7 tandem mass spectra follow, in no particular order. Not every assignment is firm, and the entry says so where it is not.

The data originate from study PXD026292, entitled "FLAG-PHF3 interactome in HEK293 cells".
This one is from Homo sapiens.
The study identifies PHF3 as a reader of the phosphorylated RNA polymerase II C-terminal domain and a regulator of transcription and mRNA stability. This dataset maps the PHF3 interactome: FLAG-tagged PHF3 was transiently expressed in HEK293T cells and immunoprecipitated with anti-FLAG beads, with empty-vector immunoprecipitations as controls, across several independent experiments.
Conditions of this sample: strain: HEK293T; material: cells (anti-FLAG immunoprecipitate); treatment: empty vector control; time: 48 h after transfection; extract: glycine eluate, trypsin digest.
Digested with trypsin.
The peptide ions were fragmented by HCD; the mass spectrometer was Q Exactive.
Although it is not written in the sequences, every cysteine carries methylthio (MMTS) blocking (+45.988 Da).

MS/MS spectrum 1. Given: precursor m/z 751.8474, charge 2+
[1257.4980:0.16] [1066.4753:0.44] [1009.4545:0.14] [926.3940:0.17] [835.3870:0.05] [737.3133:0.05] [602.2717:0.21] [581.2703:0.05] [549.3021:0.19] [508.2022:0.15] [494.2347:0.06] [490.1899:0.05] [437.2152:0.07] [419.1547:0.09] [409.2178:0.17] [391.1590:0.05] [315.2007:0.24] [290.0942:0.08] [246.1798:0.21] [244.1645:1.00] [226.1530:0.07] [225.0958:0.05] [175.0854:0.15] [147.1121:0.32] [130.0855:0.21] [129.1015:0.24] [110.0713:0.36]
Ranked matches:
1) LADHGSSSGGGW(ox)EVK, 70%
2) anything else, 30%
Assigned peaks: {"y1": 147.11, "y2": 246.18, "y8": 835.39, "y10": 1009.45, "y11": 1066.48, "y12++": 602.27, "b4": 437.22, "b5": 494.23, "b6": 581.27, "b11": 926.39, "b13": 1257.50, "y1-H2O": 129.10, "y1-NH3": 130.09, "b8-H2O": 737.31, "a4": 409.22, "imm H": 110.07}

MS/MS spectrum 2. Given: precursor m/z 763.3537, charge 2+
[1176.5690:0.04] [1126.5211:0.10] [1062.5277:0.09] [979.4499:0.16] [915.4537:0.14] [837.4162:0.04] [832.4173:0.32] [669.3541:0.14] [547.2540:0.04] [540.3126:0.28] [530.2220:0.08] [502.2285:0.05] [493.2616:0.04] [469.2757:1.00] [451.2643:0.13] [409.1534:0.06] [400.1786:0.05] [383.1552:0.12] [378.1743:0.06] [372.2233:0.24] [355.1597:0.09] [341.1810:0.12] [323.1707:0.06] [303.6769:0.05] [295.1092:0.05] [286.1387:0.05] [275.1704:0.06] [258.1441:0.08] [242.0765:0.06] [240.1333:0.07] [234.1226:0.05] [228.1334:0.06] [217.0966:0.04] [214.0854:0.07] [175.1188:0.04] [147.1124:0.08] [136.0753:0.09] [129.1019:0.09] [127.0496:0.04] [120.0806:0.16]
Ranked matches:
1) N(deam)GLNFM(ox)YEAPPGAK, 95%
Assigned peaks: {"y1": 147.11, "y3": 275.17, "y4": 372.22, "y5": 469.28, "y6": 540.31, "y7": 669.35, "y8": 832.42, "y9": 979.45, "y10": 1126.52, "b3": 286.14, "b4": 400.18, "b5": 547.25, "y1-H2O": 129.10, "y9-CH4SO": 915.45, "y10-CH4SO": 1062.53, "y11-CH4SO": 1176.57, "b4-NH3": 383.16, "b5-NH3": 530.22, "a3": 258.14, "int LN": 228.13, "int FM(ox)": 295.11, "int APPG": 323.17, "int NFM(ox)": 409.15, "imm F": 120.08, "imm Y": 136.08}

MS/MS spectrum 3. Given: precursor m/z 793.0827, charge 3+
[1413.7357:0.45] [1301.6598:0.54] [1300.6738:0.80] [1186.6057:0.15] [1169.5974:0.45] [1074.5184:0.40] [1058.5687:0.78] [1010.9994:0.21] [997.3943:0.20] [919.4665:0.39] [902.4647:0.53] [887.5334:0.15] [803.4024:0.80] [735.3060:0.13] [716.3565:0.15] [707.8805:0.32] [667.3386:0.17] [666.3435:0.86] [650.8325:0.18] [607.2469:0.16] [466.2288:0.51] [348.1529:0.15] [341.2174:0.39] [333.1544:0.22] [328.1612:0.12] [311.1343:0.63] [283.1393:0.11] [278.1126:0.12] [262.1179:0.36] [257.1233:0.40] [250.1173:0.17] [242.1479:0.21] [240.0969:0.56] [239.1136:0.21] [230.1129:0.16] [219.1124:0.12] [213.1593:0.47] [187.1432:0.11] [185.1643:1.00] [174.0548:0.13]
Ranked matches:
1) VLQQAFNYLNQGVVHSITW(diox)K, 90%
Assigned peaks: {"y3": 466.23, "y5": 666.34, "y6": 803.40, "y7": 902.46, "y9": 1058.57, "y10": 1186.61, "y11": 1300.67, "y11++": 650.83, "y12": 1413.74, "y15++": 919.47, "b2": 213.16, "b3": 341.22, "y2-NH3": 348.15, "y10-NH3": 1169.60, "y18-NH3++": 1074.52, "b11-H2O": 1301.66, "a2": 185.16, "int AF": 219.11, "int LQ": 242.15, "int NY-CO": 250.12, "int QQ": 257.12, "int FN": 262.12, "int NY": 278.11, "int QQA": 328.16, "int AFN": 333.15}

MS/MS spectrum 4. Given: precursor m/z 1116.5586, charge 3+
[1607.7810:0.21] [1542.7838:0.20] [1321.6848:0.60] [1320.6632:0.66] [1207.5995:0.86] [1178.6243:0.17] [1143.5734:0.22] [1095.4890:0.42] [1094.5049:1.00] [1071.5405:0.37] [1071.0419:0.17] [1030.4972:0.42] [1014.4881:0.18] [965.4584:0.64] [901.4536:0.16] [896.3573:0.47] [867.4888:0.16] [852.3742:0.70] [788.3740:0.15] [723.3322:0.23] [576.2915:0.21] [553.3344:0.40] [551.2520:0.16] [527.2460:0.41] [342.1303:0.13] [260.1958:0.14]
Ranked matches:
1) IVKPN(deam)GEKPDEFESGISQALLELEM(ox)NSDLK, 80%
2) anything else, 20%
Assigned peaks: {"y2": 260.20, "y5": 576.29, "y6": 723.33, "y7": 852.37, "y8": 965.46, "y9": 1094.50, "y10": 1207.60, "y11": 1320.66, "b5": 553.33, "b8": 867.49, "b19++": 1014.49, "b20++": 1071.04, "y7-CH4SO": 788.37, "y8-CH4SO": 901.45, "y9-CH4SO": 1030.50, "int PDE": 342.13, "int PN(deam)GEK": 527.25, "b20++ isotope": 1071.54}

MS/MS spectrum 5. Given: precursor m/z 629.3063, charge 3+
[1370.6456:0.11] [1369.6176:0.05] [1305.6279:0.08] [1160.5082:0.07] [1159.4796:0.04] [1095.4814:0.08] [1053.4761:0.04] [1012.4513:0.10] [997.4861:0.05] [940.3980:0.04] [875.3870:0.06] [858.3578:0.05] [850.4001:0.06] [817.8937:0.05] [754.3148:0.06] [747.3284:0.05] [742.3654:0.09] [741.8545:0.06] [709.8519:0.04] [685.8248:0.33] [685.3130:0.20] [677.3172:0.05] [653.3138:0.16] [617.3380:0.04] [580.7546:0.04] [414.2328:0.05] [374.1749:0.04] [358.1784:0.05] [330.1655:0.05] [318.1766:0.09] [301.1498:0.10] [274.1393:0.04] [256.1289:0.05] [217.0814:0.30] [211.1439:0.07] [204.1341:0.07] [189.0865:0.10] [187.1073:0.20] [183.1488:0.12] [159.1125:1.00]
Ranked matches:
1) SVSELPIM(diox)HQDWLNGK, 80%
2) anything else, 20%
Assigned peaks: {"y2": 204.13, "y3": 318.18, "y5": 617.34, "y8": 997.49, "y9": 1160.51, "y9++": 580.75, "y11": 1370.65, "y11++": 685.82, "y12++": 742.37, "y14++": 850.40, "b2": 187.11, "b3": 274.14, "y3-NH3": 301.15, "y4-NH3": 414.23, "y6-NH3++": 358.18, "y11-NH3++": 677.32, "b3-H2O": 256.13, "a2": 159.11, "int LP-CO": 183.15, "int SE-CO": 189.09, "int LP": 211.14, "int SE": 217.08, "int SEL": 330.17, "int PIM(diox)": 374.17, "int PIM(diox)HQD": 754.31}

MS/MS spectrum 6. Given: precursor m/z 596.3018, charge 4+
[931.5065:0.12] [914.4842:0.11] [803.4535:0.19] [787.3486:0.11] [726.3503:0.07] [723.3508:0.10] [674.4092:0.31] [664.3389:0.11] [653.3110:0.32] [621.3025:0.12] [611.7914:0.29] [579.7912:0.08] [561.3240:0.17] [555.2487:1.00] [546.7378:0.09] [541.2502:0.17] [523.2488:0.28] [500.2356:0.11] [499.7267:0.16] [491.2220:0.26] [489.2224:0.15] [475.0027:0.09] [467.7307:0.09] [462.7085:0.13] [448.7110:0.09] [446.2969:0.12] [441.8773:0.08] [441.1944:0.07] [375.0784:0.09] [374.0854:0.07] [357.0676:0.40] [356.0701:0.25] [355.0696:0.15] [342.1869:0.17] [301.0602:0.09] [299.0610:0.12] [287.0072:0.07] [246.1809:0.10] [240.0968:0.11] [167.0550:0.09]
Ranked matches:
1) RGAGM(ox)P(ox)GQHGQITQQELDTVVK, 70%
2) anything else, 30%
Assigned peaks: {"y2": 246.18, "y4": 446.30, "y5": 561.32, "y6": 674.41, "y7": 803.45, "y8": 931.51, "b4": 342.19, "b5": 489.22, "b8": 787.35, "b9++": 462.71, "b10++": 491.22, "b11++": 555.25, "b12++": 611.79, "b13+++": 441.88, "b14++": 726.35, "y8-NH3": 914.48, "b8-CH4SO": 723.35, "b11-NH3++": 546.74, "b13-H2O++": 653.31}

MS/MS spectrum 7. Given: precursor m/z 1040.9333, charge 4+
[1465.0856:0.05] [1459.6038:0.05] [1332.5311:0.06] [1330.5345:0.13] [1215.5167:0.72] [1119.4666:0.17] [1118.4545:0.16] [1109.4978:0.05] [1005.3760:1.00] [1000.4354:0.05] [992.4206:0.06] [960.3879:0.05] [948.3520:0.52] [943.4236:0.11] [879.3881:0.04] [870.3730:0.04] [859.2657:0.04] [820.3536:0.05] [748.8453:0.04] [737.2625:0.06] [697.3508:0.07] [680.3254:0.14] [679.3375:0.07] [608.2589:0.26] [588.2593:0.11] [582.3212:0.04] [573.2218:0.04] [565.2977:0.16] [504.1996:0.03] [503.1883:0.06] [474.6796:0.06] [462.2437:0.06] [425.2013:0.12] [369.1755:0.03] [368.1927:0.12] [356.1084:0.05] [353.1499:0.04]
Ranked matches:
1) QEKPVN(deam)GEDKGDSGVDTQNSEGNADEEDPLGPNCYYDK, 85%
2) anything else, 15%
Assigned peaks: {"y3": 425.20, "y4": 588.26, "y5": 737.26, "y7": 948.35, "y7++": 474.68, "y8": 1005.38, "y8++": 503.19, "y9": 1118.45, "y10": 1215.52, "y10++": 608.26, "y11": 1330.53, "y12": 1459.60, "b5": 582.32, "b6": 697.35, "b17++": 879.39, "b18++": 943.42, "b19++": 1000.44, "b3-H2O": 368.19, "b3-NH3": 369.18, "b5-NH3": 565.30, "b6-H2O": 679.34, "b6-NH3": 680.33, "b10-NH3": 1109.50, "b16-NH3++": 820.35, "b17-H2O++": 870.37, "b28-NH3++": 1465.09, "y9 isotope": 1119.47}